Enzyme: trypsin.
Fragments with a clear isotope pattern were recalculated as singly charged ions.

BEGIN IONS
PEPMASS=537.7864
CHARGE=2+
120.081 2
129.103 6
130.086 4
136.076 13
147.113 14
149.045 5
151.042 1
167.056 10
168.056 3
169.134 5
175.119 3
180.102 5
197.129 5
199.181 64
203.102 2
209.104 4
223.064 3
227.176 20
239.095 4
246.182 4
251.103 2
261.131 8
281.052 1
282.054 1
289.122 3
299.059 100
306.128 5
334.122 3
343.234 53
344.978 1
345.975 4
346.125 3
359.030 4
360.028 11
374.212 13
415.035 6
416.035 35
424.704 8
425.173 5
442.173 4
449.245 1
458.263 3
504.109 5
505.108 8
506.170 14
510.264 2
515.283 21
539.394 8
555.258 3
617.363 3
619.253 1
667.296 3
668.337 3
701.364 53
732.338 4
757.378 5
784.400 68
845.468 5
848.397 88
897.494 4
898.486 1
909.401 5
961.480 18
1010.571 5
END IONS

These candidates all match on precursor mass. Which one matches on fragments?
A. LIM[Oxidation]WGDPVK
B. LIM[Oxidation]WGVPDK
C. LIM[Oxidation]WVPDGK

A

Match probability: 99%
Interpreted peaks:
mz,ion
147.113,y(1)+
246.182,y(2)+
343.234,y(3)+
458.263,y(4)+
515.283,y(5)+
701.364,y(6)+
848.397,y(7)+
424.704,y(7)++
961.480,y(8)+
227.176,b(2)+
374.212,b(3)+
732.338,b(6)+
129.103,y(1)-H2O+
130.086,y(1)-NH3+
784.400,y(7)-CH4SO+
668.337,b(6)-CH4SO+
199.181,a(2)+
169.134,int(PV-CO)
197.129,int(PV)
306.128,int(M[Oxidation]W-CO)
334.122,int(M[Oxidation]W)
506.170,int(M[Oxidation]WGD)